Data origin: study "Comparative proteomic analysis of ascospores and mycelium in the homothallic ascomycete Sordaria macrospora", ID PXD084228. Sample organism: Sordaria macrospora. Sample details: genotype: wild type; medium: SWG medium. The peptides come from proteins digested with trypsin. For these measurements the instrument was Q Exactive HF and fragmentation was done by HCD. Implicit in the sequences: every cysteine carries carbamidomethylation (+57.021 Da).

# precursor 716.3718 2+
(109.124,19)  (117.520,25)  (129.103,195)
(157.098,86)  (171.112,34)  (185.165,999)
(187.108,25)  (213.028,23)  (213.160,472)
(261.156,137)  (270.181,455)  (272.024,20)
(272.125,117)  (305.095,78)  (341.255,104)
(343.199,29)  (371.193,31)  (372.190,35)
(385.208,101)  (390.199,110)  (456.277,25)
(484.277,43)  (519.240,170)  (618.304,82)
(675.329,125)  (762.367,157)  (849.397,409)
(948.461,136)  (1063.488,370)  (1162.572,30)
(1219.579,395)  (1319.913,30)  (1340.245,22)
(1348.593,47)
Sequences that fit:
1. VIGVDVSSGVEEGGK (0.99)
Modifications: none | Calculated mass: 1430.7253 Da | Precursor error: +2.6 ppm | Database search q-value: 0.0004 | Protein match: Uncharacterized protein (SMACR_02229, A0A8S8ZSZ6) | Protein positions: 414-428 | Species: Sordaria macrospora | Measured neutral mass: 1430.729 Da | Residues the ladder does not order: V1-I2, G13-K15
Matched peaks: [(129.103, "y1-H2O"), (157.098, "GV internal"), (171.112, "IG internal"), (185.165, "a2"), (187.108, "y2-NH3"), (213.160, "b2"), (261.156, "y3"), (270.181, "b3"), (272.125, "GVD internal"), (371.193, "GVDV internal"), (372.190, "y4-H2O"), (385.208, "IGVD internal"), (390.199, "y4"), (484.277, "b5"), (519.240, "y5"), (618.304, "y6"), (675.329, "y7"), (762.367, "y8"), (849.397, "y9"), (948.461, "y10"), (1063.488, "y11"), (1162.572, "y12"), (1219.579, "y13")]